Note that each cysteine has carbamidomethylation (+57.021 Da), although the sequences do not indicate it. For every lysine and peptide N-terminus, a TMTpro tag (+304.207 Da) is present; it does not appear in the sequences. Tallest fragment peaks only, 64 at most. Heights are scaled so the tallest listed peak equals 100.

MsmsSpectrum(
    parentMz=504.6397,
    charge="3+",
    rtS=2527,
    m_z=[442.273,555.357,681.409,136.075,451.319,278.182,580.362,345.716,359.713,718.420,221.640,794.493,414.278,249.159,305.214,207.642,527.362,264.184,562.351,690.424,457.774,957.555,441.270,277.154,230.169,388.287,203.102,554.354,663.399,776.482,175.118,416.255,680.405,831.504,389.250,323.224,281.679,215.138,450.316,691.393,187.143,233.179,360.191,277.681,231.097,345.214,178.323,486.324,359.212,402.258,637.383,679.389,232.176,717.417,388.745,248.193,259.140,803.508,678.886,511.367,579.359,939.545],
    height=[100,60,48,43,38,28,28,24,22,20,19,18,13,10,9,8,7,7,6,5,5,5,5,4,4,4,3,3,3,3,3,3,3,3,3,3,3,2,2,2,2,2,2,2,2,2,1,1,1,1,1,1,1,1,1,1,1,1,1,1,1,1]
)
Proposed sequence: HLYLTEK (high, 99%)
Modifications: only the fixed ones
Molecular formula: C58[13C]14H116N12[15N]4O18
Calculated mass: 1510.9005 Da
Share of listed intensity explained: 85%
Bond coverage: 6 of 6
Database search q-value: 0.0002
Observed mass: 1510.897 Da
Order not fixed by the main ion series: none
Labelled peaks:
451.32	y1
580.36	y2
681.41	y3
794.49	y4
957.56	y5
442.27	b1
221.64	b1(2+)
555.36	b2
278.18	b2(2+)
718.42	b3
359.71	b3(2+)
831.50	b4
416.26	b4(2+)
562.35	y2-H2O
281.68	y2-H2O(2+)
663.40	y3-H2O
776.48	y4-H2O
388.75	y4-H2O(2+)
939.55	y5-H2O
457.77	b5-H2O(2+)
414.28	a1
527.36	a2
690.42	a3
803.51	a4
187.14	LT-CO internal
203.10	TE-CO internal
215.14	LT internal
231.10	TE internal
249.16	LY-CO internal
277.15	LY internal
136.08	imm Y
305.21	tag ion

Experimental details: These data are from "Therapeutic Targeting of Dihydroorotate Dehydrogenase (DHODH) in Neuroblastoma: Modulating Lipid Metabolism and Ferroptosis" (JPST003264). Sample source (organism): Homo sapiens. Cells lysed in SDC/SLS phase-transfer buffer, reduced, alkylated, Lys-C/trypsin digested, TMTpro 18-plex labelled, pooled, high-pH reversed-phase fractionated into 8 fractions; nano-LC C18 50 min gradient, Orbitrap Fusion Lumos DDA HCD MS2. Sample details: strain: SK-N-BE(2)C; material: cells; medium: DMEM with 10% fetal bovine serum; mixed conditions: Regorafenib vs DMSO vehicle, DHODH shRNA knockdown vs LacZ control; fraction: fraction 7. Protease for the digest: trypsin. Tandem mass spectra were obtained on Orbitrap Fusion Lumos by means of HCD fragmentation.